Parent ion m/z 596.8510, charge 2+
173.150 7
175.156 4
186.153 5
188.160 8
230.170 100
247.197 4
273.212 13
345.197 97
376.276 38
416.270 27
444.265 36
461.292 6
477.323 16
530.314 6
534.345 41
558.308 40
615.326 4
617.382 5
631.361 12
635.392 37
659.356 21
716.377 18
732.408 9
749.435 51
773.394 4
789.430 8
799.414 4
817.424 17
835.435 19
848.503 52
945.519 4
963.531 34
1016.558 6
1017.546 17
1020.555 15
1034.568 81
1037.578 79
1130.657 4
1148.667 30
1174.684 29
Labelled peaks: 376.28 = y1, 477.32 = y2, 534.35 = y3, 635.39 = y4, 749.44 = y5, 848.50 = y6, 345.20 = b1, 444.27 = b2, 558.31 = b3, 659.36 = b4, 716.38 = b5, 817.42 = b6, 617.38 = y4-H2O, 732.41 = y5-NH3, 799.41 = b6-H2O, 416.27 = a2, 530.31 = a3, 631.36 = a4, 789.43 = a6, 230.17 = cleaved tag
Best match: [TMT6plex]-DVNTGTK[TMT6plex] (firm, 99%)
Elemental formula: C45[13C]8H91N11[15N]2O17
Mass error: +0.8 ppm
Explained intensity: 63%
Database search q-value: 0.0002
Precursor neutral mass: 1191.687 Da
Order not shown by the fragments: none

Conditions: Origin (species): Staphylococcus aureus. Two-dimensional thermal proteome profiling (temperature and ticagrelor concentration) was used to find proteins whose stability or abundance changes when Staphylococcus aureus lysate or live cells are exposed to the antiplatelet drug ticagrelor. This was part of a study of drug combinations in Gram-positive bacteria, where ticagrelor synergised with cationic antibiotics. Recorded for this sample: tmt mix: ticagrelor doses and temperatures (2D thermal proteome profiling). Enzymatic digestion was performed using trypsin. The instrument used was Q Exactive.